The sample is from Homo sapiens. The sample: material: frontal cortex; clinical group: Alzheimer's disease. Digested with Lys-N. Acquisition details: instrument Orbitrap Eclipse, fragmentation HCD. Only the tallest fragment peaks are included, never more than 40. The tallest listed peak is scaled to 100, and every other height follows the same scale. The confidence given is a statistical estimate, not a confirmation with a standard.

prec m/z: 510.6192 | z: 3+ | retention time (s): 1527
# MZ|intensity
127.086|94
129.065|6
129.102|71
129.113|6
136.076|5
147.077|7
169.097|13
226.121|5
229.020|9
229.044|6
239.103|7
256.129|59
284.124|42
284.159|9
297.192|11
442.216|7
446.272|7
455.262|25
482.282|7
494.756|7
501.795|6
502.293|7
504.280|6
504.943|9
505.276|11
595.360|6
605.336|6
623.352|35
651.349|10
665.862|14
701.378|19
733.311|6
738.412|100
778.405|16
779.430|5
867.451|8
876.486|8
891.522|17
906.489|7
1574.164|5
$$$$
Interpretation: KAGKDGPPKSFREL
How sure: 90%
Elemental formula: C68H112N20O20
Calculated monoisotopic mass: 1528.8362 Da
Mass error: -0.3 ppm
Explained intensity: 12%
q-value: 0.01
Protein match: (E3-independent) E2 ubiquitin-conjugating enzyme (UBE2O, Q9C0C9)
Protein positions: 801-814
Order not shown by the fragments: G3-P7, S10-L14
Explained peaks: y13++ 701.38; y12++ 665.86; prec-NH3+++ iso1 505.28; y5 651.35; prec-NH3+++ 504.94; y7 876.49; Imm-R 129.11; y6 779.43